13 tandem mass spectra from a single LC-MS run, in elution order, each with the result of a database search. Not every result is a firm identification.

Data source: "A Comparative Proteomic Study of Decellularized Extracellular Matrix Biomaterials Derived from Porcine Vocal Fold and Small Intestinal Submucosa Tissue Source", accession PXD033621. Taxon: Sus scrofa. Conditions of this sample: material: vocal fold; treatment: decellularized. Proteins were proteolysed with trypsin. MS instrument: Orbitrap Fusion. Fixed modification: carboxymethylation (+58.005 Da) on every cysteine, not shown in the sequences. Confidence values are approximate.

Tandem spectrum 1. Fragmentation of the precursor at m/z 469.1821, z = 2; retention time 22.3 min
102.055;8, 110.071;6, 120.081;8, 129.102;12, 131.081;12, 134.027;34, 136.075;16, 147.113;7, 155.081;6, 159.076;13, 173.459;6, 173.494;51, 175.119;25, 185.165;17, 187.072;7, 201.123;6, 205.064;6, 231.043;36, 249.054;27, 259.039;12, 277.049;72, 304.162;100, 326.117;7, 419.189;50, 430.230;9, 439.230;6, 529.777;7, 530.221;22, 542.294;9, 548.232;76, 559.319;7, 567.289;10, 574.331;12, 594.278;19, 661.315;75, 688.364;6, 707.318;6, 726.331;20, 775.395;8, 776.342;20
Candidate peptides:
* CDLEDER 0.99
Labelled peaks: y2 304.16, y4 548.23, y5 661.32, b2 277.05, y3 419.19, a1 134.03, a2 249.05, y1 175.12, y4-H2O 530.22, y6 776.34, b2-H2O 259.04, imm E 102.06

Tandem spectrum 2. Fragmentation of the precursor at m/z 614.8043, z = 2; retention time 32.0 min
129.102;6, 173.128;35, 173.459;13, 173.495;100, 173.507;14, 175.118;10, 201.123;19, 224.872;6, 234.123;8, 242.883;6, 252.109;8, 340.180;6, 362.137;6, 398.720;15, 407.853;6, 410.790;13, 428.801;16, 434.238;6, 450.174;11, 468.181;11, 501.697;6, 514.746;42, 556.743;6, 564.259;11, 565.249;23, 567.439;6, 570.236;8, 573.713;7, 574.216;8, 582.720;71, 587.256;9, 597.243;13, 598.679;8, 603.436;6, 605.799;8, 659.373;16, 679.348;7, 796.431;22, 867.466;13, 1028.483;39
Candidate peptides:
* TVCAHEELLR 0.99
Labelled peaks: y8^2+ 514.75, y8 1028.48, a2 173.13, y6 796.43, b2 201.12, y5 659.37, y6^2+ 398.72, y7 867.47, y1 175.12, prec-H2O^2+ 605.80, b5 570.24, y7^2+ 434.24, b3 362.14

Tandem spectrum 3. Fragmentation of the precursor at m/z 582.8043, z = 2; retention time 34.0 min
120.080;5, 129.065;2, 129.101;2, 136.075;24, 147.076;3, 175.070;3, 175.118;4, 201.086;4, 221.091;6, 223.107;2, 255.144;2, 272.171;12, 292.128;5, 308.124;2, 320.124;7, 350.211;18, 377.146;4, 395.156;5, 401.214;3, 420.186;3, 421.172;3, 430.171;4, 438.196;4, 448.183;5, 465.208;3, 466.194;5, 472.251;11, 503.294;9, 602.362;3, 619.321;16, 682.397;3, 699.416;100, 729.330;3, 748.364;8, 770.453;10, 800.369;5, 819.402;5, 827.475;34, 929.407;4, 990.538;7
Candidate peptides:
* EVLLLMSACK 0.55
* something unlisted 0.45
Labelled peaks: b6 699.42, y4 466.19, y4-H2O 448.18, y2 308.12, y1-H2O 129.10

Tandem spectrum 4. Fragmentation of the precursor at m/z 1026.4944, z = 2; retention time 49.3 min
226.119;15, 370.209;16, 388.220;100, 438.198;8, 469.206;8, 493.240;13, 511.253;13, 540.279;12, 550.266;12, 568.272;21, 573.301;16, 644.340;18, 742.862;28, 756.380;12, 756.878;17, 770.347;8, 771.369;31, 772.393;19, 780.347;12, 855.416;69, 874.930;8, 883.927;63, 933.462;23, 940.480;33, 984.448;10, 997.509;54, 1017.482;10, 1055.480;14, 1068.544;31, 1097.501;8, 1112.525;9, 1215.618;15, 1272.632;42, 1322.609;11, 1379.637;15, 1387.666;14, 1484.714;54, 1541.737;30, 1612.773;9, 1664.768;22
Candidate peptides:
* AAEAPAGGQHIEIPSSCISR 0.60
* something unlisted 0.40
Labelled peaks: y16^2+ 855.42, y13 1484.71, y14^2+ 771.37, y14 1541.74, y13^2+ 742.86, b7 568.27, internal-PAG 226.12, b6 511.25, b6-H2O 493.24, a7 540.28, b7-H2O 550.27, prec-H2O^2+ 1017.48, y15 1612.77

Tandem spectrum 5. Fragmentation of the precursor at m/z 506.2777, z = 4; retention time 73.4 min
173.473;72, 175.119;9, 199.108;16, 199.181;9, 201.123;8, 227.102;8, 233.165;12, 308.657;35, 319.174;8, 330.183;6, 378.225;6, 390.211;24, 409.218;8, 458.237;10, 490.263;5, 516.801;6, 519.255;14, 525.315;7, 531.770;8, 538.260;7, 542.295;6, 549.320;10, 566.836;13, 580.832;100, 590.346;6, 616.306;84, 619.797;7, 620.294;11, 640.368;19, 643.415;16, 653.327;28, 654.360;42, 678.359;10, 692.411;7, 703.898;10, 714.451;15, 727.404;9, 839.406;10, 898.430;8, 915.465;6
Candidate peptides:
* VGLEHLRLNQFVPEAGSR 0.90
Labelled peaks: b10^2+ 580.83, y6 616.31, b11^2+ 654.36, y6^2+ 308.66, y4 390.21, internal-PE-CO 199.11, y5 519.26, y12-H2O^2+ 678.36, b12^2+ 703.90, y1 175.12, internal-PE 227.10, y3 319.17, b9^2+ 516.80

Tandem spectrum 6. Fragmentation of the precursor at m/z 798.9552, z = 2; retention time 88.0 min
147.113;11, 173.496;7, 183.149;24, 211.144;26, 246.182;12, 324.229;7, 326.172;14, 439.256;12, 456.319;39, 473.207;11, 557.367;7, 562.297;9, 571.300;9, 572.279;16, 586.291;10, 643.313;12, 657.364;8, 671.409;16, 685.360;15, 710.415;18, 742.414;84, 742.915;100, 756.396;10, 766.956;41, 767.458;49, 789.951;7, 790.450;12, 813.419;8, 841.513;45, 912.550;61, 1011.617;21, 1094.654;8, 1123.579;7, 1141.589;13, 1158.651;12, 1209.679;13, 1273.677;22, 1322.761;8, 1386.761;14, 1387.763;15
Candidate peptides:
* IPLDM(+15.99)VAGLNTPLVK 0.99
From protein: BPI fold containing family B member 1 (BPIFB1, A0A8D1KXC5) | Taxon: Sus scrofa
Labelled peaks: y14^2+ M+1 742.92, y14^2+ 742.41, y9 912.55, prec-CH4SO^2+ M+1 767.46, y8 841.51, prec-CH4SO^2+ 766.96, y4 456.32, b2 211.14, a2 183.15, y12 1273.68, y10 1011.62, y14-CH4SO^2+ 710.42, y6 671.41, internal-PLDM(+15.99)V 572.28, b6 685.36, y13 M+1 1387.76, internal-PLD 326.17, y13 1386.76, b11 1141.59, y12-CH4SO 1209.68, b4 439.26, y2 246.18, prec-NH3^2+ 790.45, y11 1158.65, internal-PLDM(+15.99)VA 643.31, y1 147.11, internal-PLDM(+15.99) 473.21, b5 586.29, b7 756.40, a6 657.36, b8 813.42, y13-CH4SO 1322.76, y11-CH4SO 1094.65, y5 557.37, prec-H2O^2+ 789.95, b3 324.23, b11-H2O 1123.58

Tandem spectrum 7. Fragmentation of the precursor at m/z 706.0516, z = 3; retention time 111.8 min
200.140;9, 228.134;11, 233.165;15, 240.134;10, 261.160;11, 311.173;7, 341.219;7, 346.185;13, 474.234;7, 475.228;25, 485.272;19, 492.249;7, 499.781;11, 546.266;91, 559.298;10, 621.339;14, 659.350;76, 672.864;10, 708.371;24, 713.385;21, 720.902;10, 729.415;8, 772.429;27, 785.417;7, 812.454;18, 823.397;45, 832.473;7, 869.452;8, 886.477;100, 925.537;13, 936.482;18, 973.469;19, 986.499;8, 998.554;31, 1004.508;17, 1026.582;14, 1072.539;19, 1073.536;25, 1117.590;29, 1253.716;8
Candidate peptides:
* EKFSPLTSNLINLLAENGR 0.99
Labelled peaks: y8 886.48, y5 546.27, y6 659.35, b10 1117.59, y7 772.43, y4 475.23, b15-H2O^2+ 812.45, b9 1004.51, y3 346.19, internal-NL 228.13, b2-H2O 240.13, b10^2+ 559.30, b12^2+ 672.86, internal-NL-CO 200.14, b9-H2O 986.50, y8-NH3 869.45, b4 492.25, b4-H2O 474.23, internal-NLI 341.22, b7-H2O 785.42

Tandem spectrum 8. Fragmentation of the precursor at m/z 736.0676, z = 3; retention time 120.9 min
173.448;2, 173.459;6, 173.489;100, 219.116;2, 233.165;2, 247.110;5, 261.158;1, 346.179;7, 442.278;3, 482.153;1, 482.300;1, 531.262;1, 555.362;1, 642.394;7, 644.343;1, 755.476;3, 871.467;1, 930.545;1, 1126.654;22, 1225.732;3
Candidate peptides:
* FLAQLSEFATTNQISLGPLR 0.90
Labelled peaks: y6 642.39, y7 755.48, y4 442.28, a2 233.17, y5 555.36, b2 261.16

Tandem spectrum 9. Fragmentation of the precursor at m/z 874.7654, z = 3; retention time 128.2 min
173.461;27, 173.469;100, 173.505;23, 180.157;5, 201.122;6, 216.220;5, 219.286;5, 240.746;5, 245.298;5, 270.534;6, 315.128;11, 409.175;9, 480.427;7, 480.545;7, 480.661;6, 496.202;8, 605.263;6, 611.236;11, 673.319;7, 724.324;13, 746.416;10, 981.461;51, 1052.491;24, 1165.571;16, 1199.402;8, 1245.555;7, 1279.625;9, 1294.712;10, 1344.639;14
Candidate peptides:
* AQDIEAGDGTTSVVIIAGSLLDSCTK 0.90
From protein: T-complex protein 1 subunit delta (CCT4, A0A8D0KG77) | Taxon: Sus scrofa
Labelled peaks: y9 981.46, y10 1052.49, y11 1165.57, b14 1344.64, y6 724.32, b3 315.13, y5 611.24, y3 409.18, y4 496.20, b13 1245.56

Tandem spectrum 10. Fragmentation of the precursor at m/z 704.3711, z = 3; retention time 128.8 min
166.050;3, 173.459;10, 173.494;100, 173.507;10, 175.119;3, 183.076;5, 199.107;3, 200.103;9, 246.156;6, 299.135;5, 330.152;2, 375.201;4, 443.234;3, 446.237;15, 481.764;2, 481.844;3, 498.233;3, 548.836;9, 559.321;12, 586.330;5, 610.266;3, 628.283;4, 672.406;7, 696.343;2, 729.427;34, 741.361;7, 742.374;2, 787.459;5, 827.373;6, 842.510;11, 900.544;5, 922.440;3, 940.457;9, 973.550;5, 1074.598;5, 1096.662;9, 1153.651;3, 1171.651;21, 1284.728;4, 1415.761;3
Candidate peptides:
* AQPSNPTMLPTMIGLLAEAR 0.99
Labelled peaks: y7 729.43, y11 1171.65, y4 446.24, y5 559.32, y8 842.51, b2 200.10, b9 940.46, y6 672.41, y2 246.16, b8 827.37, y9 973.55, internal-PSN 299.14, b2-NH3 183.08, y11^2+ 586.33, y10 1074.60, y3 375.20, y12 1284.73, b5 498.23, y11-H2O 1153.65, internal-PTML 443.23, b9-H2O 922.44, internal-PT 199.11, y1 175.12

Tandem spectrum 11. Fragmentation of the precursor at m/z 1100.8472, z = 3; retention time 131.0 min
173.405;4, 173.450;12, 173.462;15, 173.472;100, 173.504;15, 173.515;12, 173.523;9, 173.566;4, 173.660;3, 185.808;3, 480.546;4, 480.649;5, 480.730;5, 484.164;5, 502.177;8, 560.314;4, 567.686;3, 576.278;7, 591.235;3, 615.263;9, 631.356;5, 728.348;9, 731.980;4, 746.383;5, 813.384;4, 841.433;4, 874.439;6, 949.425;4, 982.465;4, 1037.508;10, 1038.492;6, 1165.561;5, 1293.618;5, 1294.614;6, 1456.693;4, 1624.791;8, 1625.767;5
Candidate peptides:
* DGDDVIIIGVFNSESDPAYQQYQDAANSLR 0.90
Labelled peaks: y9 1037.51, b7 728.35, b6 615.26, b5 502.18, y14 1624.79, y11 M+1 1294.61, y8 874.44, y11 1293.62, y10 1165.56, b5-H2O 484.16, y6 631.36, y7 746.38, y12 1456.69, y5 560.31, b8 841.43

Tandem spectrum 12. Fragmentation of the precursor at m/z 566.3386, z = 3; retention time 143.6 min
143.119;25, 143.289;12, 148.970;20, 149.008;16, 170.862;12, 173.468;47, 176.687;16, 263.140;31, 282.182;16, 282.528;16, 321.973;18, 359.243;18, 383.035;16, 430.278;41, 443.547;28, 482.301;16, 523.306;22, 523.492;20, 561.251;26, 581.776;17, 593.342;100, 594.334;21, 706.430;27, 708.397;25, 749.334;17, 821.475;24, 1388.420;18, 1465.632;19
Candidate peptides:
* GIPALLSPELLYALAR 0.90
From protein: L-fucose mutarotase (FUOM, A0A8D0QEG8) | Taxon: Sus scrofa
Labelled peaks: y5 593.34, y4 430.28, y6 706.43, a2 143.12, y9^2+ 523.31, y3 359.24, internal-IPA 282.18, internal-PALLS 482.30

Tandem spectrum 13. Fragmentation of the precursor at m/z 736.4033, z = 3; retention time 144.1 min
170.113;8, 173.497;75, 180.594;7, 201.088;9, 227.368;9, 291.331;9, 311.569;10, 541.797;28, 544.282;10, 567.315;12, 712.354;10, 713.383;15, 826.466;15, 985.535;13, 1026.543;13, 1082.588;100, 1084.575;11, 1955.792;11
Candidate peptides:
* EALAQTVLAEVPTQLVSYFK 0.90
Labelled peaks: y9 1082.59, y9^2+ 541.80, b8 826.47, b7 713.38, y8 985.54, b10 1026.54, y4 544.28, b2 201.09